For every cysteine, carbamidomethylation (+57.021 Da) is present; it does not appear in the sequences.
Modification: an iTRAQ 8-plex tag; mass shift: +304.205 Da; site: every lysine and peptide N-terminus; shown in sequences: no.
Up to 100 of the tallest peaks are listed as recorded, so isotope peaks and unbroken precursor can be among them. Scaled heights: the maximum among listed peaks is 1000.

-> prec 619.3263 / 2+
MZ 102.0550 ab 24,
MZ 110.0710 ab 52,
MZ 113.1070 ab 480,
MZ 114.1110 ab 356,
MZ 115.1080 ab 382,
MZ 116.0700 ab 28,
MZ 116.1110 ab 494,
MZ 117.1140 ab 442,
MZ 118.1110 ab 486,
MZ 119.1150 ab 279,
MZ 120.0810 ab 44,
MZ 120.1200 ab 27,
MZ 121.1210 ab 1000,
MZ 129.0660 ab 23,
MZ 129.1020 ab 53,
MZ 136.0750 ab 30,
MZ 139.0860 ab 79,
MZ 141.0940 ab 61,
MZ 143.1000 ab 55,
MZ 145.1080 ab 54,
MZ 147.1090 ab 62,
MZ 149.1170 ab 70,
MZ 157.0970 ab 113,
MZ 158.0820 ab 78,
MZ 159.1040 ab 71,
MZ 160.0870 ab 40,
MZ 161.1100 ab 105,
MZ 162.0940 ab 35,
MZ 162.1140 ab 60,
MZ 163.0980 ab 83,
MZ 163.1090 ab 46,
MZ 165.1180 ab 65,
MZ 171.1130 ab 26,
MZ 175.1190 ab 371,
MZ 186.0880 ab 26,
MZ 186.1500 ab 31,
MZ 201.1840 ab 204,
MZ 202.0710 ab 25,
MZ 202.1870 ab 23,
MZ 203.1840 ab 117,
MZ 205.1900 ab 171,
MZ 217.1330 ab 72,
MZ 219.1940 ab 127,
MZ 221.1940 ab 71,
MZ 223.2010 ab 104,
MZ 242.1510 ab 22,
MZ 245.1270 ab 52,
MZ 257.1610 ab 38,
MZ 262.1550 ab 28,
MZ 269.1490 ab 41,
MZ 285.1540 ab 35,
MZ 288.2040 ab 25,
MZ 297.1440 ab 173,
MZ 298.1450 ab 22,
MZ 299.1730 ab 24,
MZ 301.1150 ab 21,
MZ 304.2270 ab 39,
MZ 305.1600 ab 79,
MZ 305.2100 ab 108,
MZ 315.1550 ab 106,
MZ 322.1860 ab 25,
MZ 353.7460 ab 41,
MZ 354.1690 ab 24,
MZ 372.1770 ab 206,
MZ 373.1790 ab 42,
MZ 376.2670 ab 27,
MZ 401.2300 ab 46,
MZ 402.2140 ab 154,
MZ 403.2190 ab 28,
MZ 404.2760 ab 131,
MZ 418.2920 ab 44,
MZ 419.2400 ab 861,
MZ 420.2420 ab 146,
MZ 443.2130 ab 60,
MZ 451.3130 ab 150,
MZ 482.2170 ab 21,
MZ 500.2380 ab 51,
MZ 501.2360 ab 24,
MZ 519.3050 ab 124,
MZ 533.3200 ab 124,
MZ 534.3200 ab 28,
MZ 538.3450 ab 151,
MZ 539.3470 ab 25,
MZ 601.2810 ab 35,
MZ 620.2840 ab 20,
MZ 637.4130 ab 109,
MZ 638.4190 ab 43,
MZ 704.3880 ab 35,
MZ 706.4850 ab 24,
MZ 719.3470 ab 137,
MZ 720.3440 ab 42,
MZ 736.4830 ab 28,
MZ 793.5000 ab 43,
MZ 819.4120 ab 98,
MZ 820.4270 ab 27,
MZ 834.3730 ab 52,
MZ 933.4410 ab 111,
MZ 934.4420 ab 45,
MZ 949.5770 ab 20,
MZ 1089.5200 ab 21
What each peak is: 175.1190 -> y1 +R; 322.1860 -> y2 +F; 419.2400 -> y3 +P; 719.3470 -> y6 +AND; 834.3730 -> y7 +D; 404.2760 -> b1 +V; 519.3050 -> b2 +D; 704.3880 -> b4 +AN; 819.4120 -> b5 +D; 305.1600 -> y2-NH3; 401.2300 -> y3-H2O; 402.2140 -> y3-NH3; 301.1150 -> int DAN; 305.2100 -> tag ion; 113.1070 -> reporter ion; 114.1110 -> reporter ion; 115.1080 -> reporter ion; 116.1110 -> reporter ion; 117.1140 -> reporter ion; 118.1110 -> reporter ion; 119.1150 -> reporter ion; 120.1200 -> reporter ion; 121.1210 -> reporter ion; 403.2190 -> y3-NH3+i; 420.2420 -> y3+i; 720.3440 -> y6+i
Likeliest peptide: VDANDPFR
Certainty: near certain
Mods: only the fixed ones
Theoretical neutral mass: 1236.6406 Da
Precursor error: -2.0 ppm
Intensity explained: 59%
Source protein: Lon protease homolog, mitochondrial (PHATRDRAFT_18202, B7FSL4)
Residues: 233-240
Order not shown by the fragments: A3-N4

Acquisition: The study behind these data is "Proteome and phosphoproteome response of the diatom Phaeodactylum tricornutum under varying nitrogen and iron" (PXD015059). Taxon: Phaeodactylum tricornutum. Experimental condition: material: cells. The digest was prepared with trypsin. Source instrument: LTQ Orbitrap Velos.